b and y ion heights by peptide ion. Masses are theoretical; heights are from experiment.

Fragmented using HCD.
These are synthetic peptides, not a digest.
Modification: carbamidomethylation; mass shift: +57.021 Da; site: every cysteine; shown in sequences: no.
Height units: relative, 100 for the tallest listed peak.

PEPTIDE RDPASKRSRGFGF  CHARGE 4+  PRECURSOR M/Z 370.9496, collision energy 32
166.09 15 y1
185.10 1 b3(2+)
223.11 5 y2
272.14 100 b2
352.20 1 b9(3+)
369.19 20 b3
371.21 4 b10(3+)
371.54 2 y10(3+)
403.89 15 y11(3+)
406.23 1 b7(2+)
413.72 2 y7(2+)
420.23 4 b11(3+)
439.24 24 b12(3+)
440.23 4 b4
477.77 6 y8(2+)
521.28 57 y9(2+)
527.26 1 b5
556.31 1 b10(2+)
556.80 63 y10(2+)
605.33 1 y11(2+)
629.84 1 b11(2+)
655.35 1 b6
670.33 2 y6

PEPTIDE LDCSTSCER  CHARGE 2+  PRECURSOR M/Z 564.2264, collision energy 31
175.12 17 y1
229.12 35 b2
304.16 8 y2
389.15 17 b3
450.17 30 y7(2+)
464.19 17 y3
507.68 6 y8(2+)
551.22 53 y4
652.27 62 y5
739.30 100 y6
899.33 88 y7
1014.36 85 y8

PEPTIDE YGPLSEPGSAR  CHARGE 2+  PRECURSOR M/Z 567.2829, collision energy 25
175.12 1 y1
221.09 3 b2
244.13 1 y5(2+)
246.16 1 y2
318.14 7 b3
333.19 1 y3
390.21 1 y4
408.71 1 y8(2+)
431.23 5 b4
457.24 100 y9(2+)
485.75 17 y10(2+)
487.26 36 y5
518.26 3 b5
616.30 13 y6
647.30 4 b6
703.34 29 y7
744.36 1 b7
801.38 1 b8
816.42 4 y8
888.41 1 b9
913.47 3 y9
970.50 3 y10

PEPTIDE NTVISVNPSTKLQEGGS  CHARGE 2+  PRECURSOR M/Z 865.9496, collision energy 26
106.05 3 y1
163.07 6 y2
216.10 49 b2
220.09 3 y3
315.17 100 b3
349.14 22 y4
428.25 48 b4
477.19 12 y5
502.26 1 y10(2+)
515.28 17 b5
559.28 1 y11(2+)
571.31 3 b11(2+)
590.28 3 y6
608.81 1 y12(2+)
614.35 11 b6
627.86 4 b12(2+)
652.33 1 y13(2+)
691.89 8 b13(2+)
708.87 6 y14(2+)
718.37 9 y7
728.39 14 b7
756.41 10 b14(2+)
758.40 5 y15(2+)
784.92 4 b15(2+)
813.43 3 b16(2+)
819.42 6 y8
825.45 2 b8
906.45 8 y9
1003.51 98 y10
1013.53 3 b10
1117.55 73 y11
1141.62 6 b11
1216.62 17 y12
1254.71 18 b12
1303.65 56 y13
1382.76 20 b13
1416.73 27 y14
1511.81 2 b14
1515.80 2 y15

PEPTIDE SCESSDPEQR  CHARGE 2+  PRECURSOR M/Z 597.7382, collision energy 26
175.12 11 y1
248.07 83 b2
377.11 18 b3
529.27 65 y4
731.33 42 y6
818.36 64 y7
947.41 100 y8

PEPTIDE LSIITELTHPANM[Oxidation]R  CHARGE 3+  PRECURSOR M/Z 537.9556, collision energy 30
175.12 8 y1
201.12 34 b2
302.65 2 y5(2+)
314.21 9 b3
371.18 10 y6(2+)
421.70 6 y7(2+)
427.29 2 b4
478.24 9 y8(2+)
507.23 3 y4
542.76 14 y9(2+)
593.29 100 y10(2+)
604.29 37 y5
649.83 87 y11(2+)
706.37 46 y12(2+)
741.35 12 y6
749.89 49 y13(2+)
842.39 5 y7

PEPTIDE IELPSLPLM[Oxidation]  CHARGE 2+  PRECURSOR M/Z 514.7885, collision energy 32
166.05 100 y1
243.13 75 b2
279.14 17 y2
356.22 14 b3
376.19 99 y3
540.30 11 b5
653.39 15 b6
673.36 24 y6

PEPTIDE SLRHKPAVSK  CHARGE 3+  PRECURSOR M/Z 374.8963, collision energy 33
147.11 44 y1
201.12 8 b2
234.14 80 y2
251.16 42 y5(2+)
311.69 60 b5(2+)
315.20 9 y6(2+)
333.21 31 y3
357.22 100 b3
360.22 13 b6(2+)
395.74 13 b7(2+)
404.25 34 y4
494.28 49 b4
501.30 52 y5
622.38 57 b5

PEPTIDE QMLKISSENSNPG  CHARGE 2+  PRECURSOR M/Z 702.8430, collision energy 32
173.09 100 y2
260.11 10 b2
287.14 3 y3
373.19 4 b3
501.29 1 b4
614.37 4 b5
701.40 2 b6
1031.52 1 b9
1032.50 1 y10
1118.55 1 b10
1145.58 1 y11
1232.59 7 b11

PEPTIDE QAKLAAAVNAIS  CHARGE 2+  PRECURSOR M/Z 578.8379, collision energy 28
106.05 1 y1
200.10 2 b2
219.13 15 y2
290.17 1 y3
327.70 2 b7(2+)
328.20 1 b3
377.23 11 b8(2+)
404.21 1 y4
434.26 100 b9(2+)
441.28 1 b4
469.77 72 b10(2+)
512.32 4 b5
526.32 2 b11(2+)
574.32 1 y6
583.36 3 b6
654.39 6 b7
753.46 9 b8
867.50 4 b9
938.54 19 b10
957.57 1 y10
1028.61 1 y11